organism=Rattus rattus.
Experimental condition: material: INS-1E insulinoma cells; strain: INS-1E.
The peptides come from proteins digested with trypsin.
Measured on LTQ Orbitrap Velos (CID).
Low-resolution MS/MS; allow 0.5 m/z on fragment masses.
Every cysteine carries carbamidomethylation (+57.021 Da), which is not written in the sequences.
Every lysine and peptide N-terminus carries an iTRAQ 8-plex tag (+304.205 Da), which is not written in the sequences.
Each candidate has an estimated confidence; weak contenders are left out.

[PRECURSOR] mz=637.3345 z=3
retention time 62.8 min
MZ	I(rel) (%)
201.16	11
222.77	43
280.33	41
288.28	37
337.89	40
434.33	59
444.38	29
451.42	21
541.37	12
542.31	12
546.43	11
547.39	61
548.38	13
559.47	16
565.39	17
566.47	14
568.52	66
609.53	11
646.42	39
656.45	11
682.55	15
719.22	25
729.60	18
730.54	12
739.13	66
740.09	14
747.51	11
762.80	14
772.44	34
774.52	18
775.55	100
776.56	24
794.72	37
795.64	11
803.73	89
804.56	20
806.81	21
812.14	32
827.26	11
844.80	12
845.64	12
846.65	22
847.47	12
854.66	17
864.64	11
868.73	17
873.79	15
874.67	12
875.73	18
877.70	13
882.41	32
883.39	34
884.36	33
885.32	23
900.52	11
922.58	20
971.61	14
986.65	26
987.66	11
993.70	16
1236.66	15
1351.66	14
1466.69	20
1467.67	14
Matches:
  ELVEFAQDDDRLR | confident, 99%
PTMs: only the fixed ones
Theoretical neutral mass: 1908.9848 Da
Share of listed intensity explained: 53%
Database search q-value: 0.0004
Measured neutral mass: 1908.982 Da
Annotated peaks: 775.55 b4; 739.13 y12^2+; 568.52 y9^2+; 547.39 b2; 434.33 b1; 222.77 y3^2+; 280.33 y4^2+; 337.89 y5^2+; 646.42 b3; 288.28 y2; 812.14 b11^2+; 444.38 y3; 776.56 b4 iso1; 922.58 b5; 1466.69 b10; 868.73 b12^2+; 559.47 y4; 993.70 b6; 1236.66 b8; 682.55 y11^2+; 1467.67 b10 iso1; 1351.66 b9; 548.38 b2 iso1; 541.37 y4-H2O; 656.45 y5-H2O; 747.51 a4; 900.52 y7-NH3